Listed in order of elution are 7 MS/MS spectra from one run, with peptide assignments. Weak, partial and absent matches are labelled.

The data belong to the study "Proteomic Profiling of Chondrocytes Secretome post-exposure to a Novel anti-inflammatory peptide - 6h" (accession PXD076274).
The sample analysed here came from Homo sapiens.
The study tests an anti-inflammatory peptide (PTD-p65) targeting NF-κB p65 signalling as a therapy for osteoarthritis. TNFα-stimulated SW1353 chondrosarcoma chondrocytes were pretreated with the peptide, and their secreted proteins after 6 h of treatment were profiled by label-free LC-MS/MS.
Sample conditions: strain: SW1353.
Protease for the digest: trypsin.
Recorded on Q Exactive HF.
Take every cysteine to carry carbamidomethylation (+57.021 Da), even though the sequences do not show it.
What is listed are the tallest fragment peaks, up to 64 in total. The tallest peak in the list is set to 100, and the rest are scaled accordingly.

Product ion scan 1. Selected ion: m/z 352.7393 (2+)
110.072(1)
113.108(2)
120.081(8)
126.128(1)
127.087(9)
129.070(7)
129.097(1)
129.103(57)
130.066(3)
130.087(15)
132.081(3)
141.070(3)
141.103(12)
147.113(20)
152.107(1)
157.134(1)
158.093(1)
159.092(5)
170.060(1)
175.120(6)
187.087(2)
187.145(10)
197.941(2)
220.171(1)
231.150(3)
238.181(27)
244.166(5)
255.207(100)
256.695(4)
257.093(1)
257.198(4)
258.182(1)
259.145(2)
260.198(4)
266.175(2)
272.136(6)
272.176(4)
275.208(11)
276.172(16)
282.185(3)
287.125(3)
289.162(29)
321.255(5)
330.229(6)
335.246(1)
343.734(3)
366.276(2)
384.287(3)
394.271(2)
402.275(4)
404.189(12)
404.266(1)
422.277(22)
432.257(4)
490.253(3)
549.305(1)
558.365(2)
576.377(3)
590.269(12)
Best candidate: unidentified

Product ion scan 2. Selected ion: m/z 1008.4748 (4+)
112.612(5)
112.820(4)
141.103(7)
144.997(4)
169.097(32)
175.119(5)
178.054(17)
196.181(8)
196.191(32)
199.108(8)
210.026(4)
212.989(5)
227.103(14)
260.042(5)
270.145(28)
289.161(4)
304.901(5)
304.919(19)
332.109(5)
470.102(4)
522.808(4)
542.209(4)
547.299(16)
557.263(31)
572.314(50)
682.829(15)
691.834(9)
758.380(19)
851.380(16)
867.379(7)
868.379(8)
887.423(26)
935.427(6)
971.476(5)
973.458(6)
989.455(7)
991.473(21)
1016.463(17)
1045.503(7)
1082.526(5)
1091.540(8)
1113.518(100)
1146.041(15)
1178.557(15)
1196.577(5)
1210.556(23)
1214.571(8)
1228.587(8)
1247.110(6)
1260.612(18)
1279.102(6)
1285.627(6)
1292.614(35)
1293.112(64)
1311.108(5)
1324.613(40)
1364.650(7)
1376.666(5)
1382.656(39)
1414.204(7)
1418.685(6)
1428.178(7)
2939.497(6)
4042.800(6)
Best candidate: RYVEPPEM(+15.99)IGPM(+15.99)RPEQFSDEVEPATPEEGEPATQR
Reliability: 0.90
Modified residues: oxidation on M8 and oxidation on M12 | Share of listed intensity explained: 41%
Peak annotations: 175.119 y1 | 270.145 internal PAT | 332.109 internal SDE | 542.209 internal PEEGE | 557.263 y10²⁺ | 572.314 y5 | 682.829 y13-H2O²⁺ | 691.834 y13²⁺ | 758.380 y7 | 887.423 y8 | 973.458 b25³⁺ | 1016.463 y9 | 1045.503 b17²⁺ | 1113.518 y10 | 1214.571 y11 | 1285.627 b11 | 1364.650 y13-H2O | 1382.656 y13

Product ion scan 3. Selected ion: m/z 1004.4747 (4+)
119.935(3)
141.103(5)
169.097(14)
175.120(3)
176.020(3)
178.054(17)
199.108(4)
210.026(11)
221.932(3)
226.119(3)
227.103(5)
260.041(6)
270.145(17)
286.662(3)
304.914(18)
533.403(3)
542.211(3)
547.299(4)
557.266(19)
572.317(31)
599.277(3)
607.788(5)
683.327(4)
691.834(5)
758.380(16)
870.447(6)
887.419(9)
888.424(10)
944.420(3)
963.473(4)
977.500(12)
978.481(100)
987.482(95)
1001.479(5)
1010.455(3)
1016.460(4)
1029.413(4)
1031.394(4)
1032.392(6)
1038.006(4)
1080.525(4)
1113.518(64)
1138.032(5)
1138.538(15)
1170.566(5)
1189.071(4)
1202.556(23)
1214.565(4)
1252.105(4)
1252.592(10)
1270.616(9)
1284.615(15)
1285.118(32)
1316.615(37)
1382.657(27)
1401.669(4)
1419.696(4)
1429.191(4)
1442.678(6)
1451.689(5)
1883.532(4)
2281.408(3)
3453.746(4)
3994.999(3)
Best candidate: RYVQPPEMIGPM(+15.99)RPEQFSDEVEPATPEEGEPATQR via the M+1 peak
Reliability: 0.90
Modified residues: oxidation on M12 | Share of listed intensity explained: 44%
Peak annotations: 175.120 y1 | 270.145 internal PAT | 286.662 y5²⁺ | 542.211 internal PEEGE | 547.299 b4 | 557.266 y10²⁺ | 572.317 y5 | 599.277 y11-NH3²⁺ | 607.788 y11²⁺ | 683.327 y13-NH3²⁺ | 691.834 y13²⁺ | 758.380 y7 | 870.447 b7 | 887.419 y8 | 888.424 y8 isotope | 963.473 b16²⁺ | 1001.479 b8 | 1016.460 y9 | 1080.525 b18²⁺ | 1113.518 y10 | 1138.032 b19²⁺ | 1138.538 b19²⁺ isotope | 1202.556 b20²⁺ | 1214.565 y11 | 1252.105 b21²⁺ | 1316.615 b22²⁺ | 1382.657 y13 | 1442.678 b25-NH3²⁺

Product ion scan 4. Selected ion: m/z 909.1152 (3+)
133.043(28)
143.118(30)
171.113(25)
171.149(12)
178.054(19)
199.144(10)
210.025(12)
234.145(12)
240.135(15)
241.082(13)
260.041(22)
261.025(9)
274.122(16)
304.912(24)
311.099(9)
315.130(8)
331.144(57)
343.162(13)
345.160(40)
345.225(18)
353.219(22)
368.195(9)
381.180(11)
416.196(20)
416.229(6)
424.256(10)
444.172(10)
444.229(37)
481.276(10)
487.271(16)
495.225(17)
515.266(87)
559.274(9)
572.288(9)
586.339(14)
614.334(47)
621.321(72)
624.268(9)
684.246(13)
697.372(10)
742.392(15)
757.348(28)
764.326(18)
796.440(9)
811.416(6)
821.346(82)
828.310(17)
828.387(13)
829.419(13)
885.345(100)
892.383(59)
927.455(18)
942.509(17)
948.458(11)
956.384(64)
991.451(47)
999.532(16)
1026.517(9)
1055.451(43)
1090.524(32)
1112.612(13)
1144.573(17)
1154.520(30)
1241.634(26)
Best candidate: AVCLAVQSIGIGDSSIVVAGGM(+15.99)ENM(+15.99)SK
Reliability: 0.99
Modified residues: oxidation on M22 and oxidation on M25 | Share of listed intensity explained: 68%
Peak annotations: 133.043 immonium C(cam) | 143.118 a2 | 171.113 b2 | 171.149 internal VV-CO | 199.144 internal VV | 234.145 y2 | 274.122 internal CL | 331.144 b3 | 343.162 internal GIGD | 345.160 internal CLA | 381.180 y3 | 444.229 b4 | 487.271 a5 | 495.225 y4 | 515.266 b5 | 586.339 a6 | 614.334 b6 | 624.268 y5 | 742.392 b7 | 764.326 y7-CH4SO | 811.416 b8-H2O | 821.346 y8-CH4SO | 829.419 b8 | 885.345 y8 | 892.383 y9-CH4SO | 942.509 b9 | 956.384 y9 | 991.451 y10-CH4SO | 999.532 b10 | 1055.451 y10 | 1090.524 y11-CH4SO | 1112.612 b11 | 1154.520 y11

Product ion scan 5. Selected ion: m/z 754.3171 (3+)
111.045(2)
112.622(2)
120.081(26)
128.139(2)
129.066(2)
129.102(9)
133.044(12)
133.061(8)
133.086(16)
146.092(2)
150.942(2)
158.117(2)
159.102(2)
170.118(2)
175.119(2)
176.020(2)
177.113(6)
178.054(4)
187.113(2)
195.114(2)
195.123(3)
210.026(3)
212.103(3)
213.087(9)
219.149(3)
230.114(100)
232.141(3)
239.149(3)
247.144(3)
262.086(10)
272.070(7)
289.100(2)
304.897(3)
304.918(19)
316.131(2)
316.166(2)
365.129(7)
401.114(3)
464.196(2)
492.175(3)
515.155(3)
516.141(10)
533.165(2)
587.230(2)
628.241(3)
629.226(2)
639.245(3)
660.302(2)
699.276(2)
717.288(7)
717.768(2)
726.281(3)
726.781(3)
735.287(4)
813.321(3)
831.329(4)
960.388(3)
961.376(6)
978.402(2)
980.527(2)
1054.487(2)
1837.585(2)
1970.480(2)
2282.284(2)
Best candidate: QCEDLANFTENM(+15.99)VVFGCPN
Reliability: 0.90
Modified residues: oxidation on M12 | Share of listed intensity explained: 65%
Peak annotations: 120.081 immonium F | 133.044 immonium C(cam) | 133.061 y1 | 212.103 y2-H2O | 213.087 y2-NH3 | 219.149 internal VF-CO | 230.114 y2 | 247.144 internal VF | 262.086 internal NM(+15.99) | 272.070 b2-NH3 | 289.100 b2 | 365.129 internal FGC | 401.114 b3-NH3 | 464.196 internal VFGC | 492.175 internal TENM(+15.99) | 515.155 b4-H2O | 516.141 b4-NH3 | 533.165 b4 | 628.241 b5-H2O | 629.226 b5-NH3 | 699.276 b6-H2O | 717.288 b6 | 813.321 b7-H2O | 831.329 b7 | 960.388 b8-H2O | 961.376 b8-NH3 | 978.402 b8

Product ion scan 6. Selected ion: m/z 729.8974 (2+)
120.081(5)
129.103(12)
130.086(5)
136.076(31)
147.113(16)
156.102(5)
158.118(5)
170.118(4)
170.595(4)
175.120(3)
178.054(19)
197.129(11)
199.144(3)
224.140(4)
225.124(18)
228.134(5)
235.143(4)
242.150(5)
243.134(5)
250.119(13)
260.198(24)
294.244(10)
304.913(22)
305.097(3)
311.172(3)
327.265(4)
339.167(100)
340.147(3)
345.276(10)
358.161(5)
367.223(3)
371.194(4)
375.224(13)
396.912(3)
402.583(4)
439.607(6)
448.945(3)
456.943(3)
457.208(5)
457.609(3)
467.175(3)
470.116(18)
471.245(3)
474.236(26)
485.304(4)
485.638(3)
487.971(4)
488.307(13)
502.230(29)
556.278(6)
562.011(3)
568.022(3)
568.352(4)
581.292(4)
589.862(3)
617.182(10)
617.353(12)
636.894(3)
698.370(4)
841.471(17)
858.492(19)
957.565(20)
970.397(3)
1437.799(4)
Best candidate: (-17.03)-QLNYVQLEIDIK
Reliability: 0.99
Modified residues: cyclisation to pyroglutamate on the N-terminus | Share of listed intensity explained: 63%
Peak annotations: 129.103 y1-H2O | 130.086 y1-NH3 | 136.076 immonium Y | 147.113 y1 | 197.129 a2 | 225.124 b2 | 228.134 internal LN | 242.150 internal QL | 243.134 internal LE | 260.198 y2 | 311.172 a3 | 339.167 b3 | 358.161 internal EID | 371.194 internal QLE | 375.224 y3 | 471.245 internal LEID | 474.236 a4 | 488.307 y4 | 502.230 b4 | 617.353 y5 | 841.471 y7-NH3 | 858.492 y7 | 957.565 y8

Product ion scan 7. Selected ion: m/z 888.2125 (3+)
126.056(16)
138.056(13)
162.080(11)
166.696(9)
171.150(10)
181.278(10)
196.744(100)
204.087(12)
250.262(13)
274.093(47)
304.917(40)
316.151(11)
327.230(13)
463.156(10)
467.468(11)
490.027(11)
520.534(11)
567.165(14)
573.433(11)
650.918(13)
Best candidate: no confident match